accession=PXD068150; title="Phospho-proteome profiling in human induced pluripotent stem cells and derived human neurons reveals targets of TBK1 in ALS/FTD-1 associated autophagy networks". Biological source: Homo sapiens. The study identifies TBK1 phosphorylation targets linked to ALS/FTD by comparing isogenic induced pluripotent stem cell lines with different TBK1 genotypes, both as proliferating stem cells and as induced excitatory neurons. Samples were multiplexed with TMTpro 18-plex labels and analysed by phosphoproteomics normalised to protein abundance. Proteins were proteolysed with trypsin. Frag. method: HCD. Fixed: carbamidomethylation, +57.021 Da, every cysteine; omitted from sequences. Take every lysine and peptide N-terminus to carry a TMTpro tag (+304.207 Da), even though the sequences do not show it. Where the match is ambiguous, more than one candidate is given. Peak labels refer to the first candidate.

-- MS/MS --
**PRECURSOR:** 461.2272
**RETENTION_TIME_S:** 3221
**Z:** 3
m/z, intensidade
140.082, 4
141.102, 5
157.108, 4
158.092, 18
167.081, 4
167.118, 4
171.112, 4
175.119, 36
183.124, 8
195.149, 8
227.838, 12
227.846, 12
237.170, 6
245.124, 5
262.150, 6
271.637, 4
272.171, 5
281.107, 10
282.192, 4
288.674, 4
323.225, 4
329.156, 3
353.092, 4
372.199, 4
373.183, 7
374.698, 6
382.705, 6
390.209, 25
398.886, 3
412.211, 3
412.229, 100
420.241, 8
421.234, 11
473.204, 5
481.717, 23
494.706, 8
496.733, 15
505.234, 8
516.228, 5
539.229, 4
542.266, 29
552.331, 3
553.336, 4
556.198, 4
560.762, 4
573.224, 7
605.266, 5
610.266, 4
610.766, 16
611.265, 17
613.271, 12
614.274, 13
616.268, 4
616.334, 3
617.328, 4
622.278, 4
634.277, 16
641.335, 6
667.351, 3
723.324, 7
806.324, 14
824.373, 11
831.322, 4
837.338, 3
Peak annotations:
- 175.12: y1 +R
- 262.15: y2 +S
- 390.21: y3 +Q
- 505.23: y4 +D
- 634.28: y5 +E
- 806.32: y7 +GD
- 481.72: y8++ +R
- 420.24: b1 +D
- 288.67: b2++ +R
- 374.70: b4++ +GD
- 496.73: b6++ +ED
- 560.76: b7++ +Q
- 157.11: y1-H2O
- 158.09: y1-NH3
- 245.12: y2-NH3
- 372.20: y3-H2O
- 373.18: y3-NH3
- 616.27: y5-H2O
- 473.20: y8-NH3++
- 616.33: b3-NH3
- 329.16: int. RGD
Proposed sequence: DRGDEDQSR
Posterior probability: 0.99
Molecular formula: C47[13C]7H89N17[15N]2O23; Calculated mass: 1380.6554 Da; Precursor mass error: +3.1 ppm; Bonds covered: 7 of 8; Taxon: Homo sapiens; Stretches of unproven order: G3-D4